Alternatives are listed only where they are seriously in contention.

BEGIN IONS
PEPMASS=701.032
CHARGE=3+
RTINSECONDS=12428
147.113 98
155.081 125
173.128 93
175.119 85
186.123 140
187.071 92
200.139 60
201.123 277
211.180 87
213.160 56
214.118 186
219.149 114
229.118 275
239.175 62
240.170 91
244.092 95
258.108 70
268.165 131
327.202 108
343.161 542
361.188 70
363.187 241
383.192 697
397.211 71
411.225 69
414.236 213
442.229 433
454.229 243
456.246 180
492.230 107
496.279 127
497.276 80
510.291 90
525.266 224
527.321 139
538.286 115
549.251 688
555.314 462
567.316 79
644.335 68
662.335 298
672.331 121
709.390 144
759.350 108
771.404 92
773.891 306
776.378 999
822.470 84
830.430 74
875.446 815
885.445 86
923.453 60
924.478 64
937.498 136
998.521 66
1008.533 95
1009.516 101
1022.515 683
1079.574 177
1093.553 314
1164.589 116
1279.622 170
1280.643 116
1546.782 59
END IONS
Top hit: VENVLPGIDAAFVNIGESEK (0.99)
PTMs: none; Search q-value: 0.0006; Neutral mass: 2100.074 Da; Termini: one end was not made by the enzyme; Order not fixed by the main ion series: V1-E2, P6-G7, S18-E19
Interpreted peaks: {"y7": 776.38, "y8": 875.45, "internal PGID": 383.19, "y5": 549.25, "y9": 1022.52, "b3": 343.16, "b5": 555.31, "b4": 442.23, "y10": 1093.55, "y15 2+": 773.89, "y6": 662.34, "a2": 201.12, "b2": 229.12, "internal PGIDA": 454.23, "y3": 363.19, "internal PGIDAA": 525.27, "a4": 414.24, "internal NV": 214.12, "internal ENVL": 456.25, "b11": 1079.57, "y12": 1279.62, "b7": 709.39, "internal NV-CO": 186.12, "a5": 527.32, "b9": 937.50, "internal LPG": 268.17, "internal PG": 155.08, "y11": 1164.59, "y12 isotope": 1280.64, "b5-NH3": 538.29, "internal NVL": 327.20, "y7-NH3": 759.35, "y4": 492.23, "y1": 147.11, "internal EN": 244.09, "b10": 1008.53, "internal DA": 187.07, "b8": 822.47, "y16 2+": 830.43, "internal FVN": 361.19, "internal DAA": 258.11, "y15": 1546.78, "internal VL": 213.16}

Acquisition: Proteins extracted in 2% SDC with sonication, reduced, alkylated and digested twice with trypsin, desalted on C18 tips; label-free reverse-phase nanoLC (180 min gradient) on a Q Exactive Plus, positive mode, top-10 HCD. The peptides come from proteins digested with trypsin. Fragmentation: HCD.